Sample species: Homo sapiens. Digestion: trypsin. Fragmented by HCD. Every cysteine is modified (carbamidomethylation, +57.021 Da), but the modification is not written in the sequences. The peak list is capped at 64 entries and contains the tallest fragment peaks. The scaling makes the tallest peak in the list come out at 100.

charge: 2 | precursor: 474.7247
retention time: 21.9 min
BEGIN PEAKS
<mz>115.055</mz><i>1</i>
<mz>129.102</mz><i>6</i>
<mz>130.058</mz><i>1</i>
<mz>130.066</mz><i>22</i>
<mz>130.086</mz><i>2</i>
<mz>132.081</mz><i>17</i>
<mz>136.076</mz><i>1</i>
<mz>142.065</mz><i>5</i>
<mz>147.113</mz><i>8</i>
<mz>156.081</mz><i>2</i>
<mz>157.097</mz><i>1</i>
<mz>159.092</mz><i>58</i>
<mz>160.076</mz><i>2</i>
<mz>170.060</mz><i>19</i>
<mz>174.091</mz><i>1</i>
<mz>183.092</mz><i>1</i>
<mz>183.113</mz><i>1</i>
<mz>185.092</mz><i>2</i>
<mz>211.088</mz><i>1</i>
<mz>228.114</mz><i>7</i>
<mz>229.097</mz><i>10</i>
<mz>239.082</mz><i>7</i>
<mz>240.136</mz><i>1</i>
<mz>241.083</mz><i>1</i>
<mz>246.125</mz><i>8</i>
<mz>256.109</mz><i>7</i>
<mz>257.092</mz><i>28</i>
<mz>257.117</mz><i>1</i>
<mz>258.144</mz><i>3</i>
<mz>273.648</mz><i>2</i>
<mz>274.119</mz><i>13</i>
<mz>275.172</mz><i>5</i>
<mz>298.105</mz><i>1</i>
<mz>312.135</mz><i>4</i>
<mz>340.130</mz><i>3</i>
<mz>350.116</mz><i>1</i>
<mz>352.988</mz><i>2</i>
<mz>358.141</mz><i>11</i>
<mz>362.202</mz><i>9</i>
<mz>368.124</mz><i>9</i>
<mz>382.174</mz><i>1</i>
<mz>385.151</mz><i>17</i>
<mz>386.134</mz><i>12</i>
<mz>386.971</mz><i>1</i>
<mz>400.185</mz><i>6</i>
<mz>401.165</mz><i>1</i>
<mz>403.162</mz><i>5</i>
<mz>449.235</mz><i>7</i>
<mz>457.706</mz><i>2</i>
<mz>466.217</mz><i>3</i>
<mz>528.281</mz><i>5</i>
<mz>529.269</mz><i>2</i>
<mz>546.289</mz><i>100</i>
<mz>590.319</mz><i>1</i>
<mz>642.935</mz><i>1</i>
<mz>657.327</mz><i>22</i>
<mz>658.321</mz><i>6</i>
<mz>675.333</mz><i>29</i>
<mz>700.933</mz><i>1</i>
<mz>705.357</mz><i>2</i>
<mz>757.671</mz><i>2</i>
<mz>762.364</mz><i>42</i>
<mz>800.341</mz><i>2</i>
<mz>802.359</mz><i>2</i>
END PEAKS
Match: WSEPSSQK
Match confidence: firm
Error: -0.0 ppm; Share of listed intensity explained: 65%; From protein: Phosphatidate phosphatase LPIN3 (LPIN3, Q9BQK8); Protein positions: 410-417; Species: Homo sapiens; Residues whose order the peaks leave open: none
Matched peaks: y1-H2O at 129.102, y1-NH3 at 130.086, y1 at 147.113, internal PS-CO at 157.097, imm(W) at 159.092, internal PS at 185.092, a2 at 246.125, b2-H2O at 256.109, y2-NH3 at 258.144, y5++ at 273.648, b2 at 274.119, y2 at 275.172, y3 at 362.202, b3-H2O at 385.151, internal PSSQ at 400.185, internal SEPS at 401.165, b3 at 403.162, y4 at 449.235, parent-NH3++ at 466.217, y5-H2O at 528.281, y5 at 546.289, y6-H2O at 657.327, y6 at 675.333, y7 at 762.364